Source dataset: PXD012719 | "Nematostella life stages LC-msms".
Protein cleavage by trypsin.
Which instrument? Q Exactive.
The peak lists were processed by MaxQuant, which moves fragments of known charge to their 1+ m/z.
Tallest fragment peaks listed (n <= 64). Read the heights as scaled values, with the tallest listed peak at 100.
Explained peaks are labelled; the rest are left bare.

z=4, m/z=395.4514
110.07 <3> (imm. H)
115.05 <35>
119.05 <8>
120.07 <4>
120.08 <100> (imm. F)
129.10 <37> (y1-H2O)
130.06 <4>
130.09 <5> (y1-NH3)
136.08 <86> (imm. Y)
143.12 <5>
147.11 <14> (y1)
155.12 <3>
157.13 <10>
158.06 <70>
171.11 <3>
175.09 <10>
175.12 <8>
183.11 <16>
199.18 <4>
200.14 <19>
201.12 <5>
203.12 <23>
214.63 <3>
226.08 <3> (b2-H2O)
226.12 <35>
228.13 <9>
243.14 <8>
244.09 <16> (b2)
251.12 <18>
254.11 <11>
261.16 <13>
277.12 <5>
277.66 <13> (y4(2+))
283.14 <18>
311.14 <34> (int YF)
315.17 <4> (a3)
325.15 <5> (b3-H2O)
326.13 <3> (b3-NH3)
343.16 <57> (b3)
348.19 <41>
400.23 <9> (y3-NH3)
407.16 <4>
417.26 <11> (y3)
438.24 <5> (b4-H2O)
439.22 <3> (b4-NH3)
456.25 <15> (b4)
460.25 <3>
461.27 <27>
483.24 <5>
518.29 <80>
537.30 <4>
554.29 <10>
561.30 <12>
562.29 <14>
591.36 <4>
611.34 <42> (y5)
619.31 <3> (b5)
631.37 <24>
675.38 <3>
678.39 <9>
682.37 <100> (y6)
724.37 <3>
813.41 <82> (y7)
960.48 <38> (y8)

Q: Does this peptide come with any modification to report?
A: Nope.

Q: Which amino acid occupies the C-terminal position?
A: Lysine (K).

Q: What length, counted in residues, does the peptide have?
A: The peptide has 13 residues.

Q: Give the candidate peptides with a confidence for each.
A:
1) QDVIYFMAGHNRK (0.98)

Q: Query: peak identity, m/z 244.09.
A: m/z 244.09 is assigned as b2, that is, the first 2 residues (QD), charge 1+.

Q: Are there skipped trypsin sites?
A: Missed cleavages: 1; C-terminal to R12.